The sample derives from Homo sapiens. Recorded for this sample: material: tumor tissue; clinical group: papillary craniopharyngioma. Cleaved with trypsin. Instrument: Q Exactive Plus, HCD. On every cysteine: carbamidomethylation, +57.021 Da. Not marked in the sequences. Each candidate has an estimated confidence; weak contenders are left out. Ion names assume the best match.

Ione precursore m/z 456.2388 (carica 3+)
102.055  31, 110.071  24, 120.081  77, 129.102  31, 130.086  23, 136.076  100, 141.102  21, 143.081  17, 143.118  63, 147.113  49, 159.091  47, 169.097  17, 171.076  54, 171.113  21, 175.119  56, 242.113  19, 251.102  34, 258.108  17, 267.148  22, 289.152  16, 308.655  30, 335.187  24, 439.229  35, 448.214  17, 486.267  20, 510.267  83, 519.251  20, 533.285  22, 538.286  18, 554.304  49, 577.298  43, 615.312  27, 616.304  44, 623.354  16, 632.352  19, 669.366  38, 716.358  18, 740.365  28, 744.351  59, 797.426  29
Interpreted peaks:
  102.055 E immonium
  136.076 Y immonium
  175.119 y1
  439.229 y3
  486.267 b4
  510.267 y4
  615.312 b5
  623.354 y5
  716.358 a6
  744.351 b6
Best candidate: SRLEQ[Deamidated]EIATYR, 0.99
PTMs: deamidation on Q5
Elemental formula: C58H95N17O21
Calculated mass: 1365.6888 Da
Bond coverage: 6 of 10
Source protein: Keratin, type I cytoskeletal 19 (KRT19, P08727)
Observed mass: 1365.695 Da
Stretches of unproven order: S1-E4, T9-Y10